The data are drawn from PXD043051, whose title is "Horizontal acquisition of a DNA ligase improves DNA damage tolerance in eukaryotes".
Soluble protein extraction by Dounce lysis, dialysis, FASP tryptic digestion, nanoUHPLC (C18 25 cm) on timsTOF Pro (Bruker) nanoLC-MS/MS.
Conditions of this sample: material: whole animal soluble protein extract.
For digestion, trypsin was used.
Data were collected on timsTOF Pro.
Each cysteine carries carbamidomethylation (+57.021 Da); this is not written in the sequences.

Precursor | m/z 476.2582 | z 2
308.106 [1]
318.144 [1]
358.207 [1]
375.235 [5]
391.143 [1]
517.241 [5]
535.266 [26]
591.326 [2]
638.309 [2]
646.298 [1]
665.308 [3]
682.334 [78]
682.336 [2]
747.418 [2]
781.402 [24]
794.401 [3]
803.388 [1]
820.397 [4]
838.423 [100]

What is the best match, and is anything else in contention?
IGVFCTVR - very strong, 99%

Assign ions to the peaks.
308.106 int. FC
358.207 y_3-NH3
375.235 y_3
535.266 y_4
665.308 y_5-NH3
682.334 y_5
781.402 y_6
838.423 y_7

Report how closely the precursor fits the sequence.
Compared with the calculated m/z (476.2577), the error amounts to +1.1 ppm.

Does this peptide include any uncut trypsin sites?
Zero missed sites.

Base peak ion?
The ion y_7 accounts for m/z 838.423: the last 7 residues (GVFCTVR), charge 1+.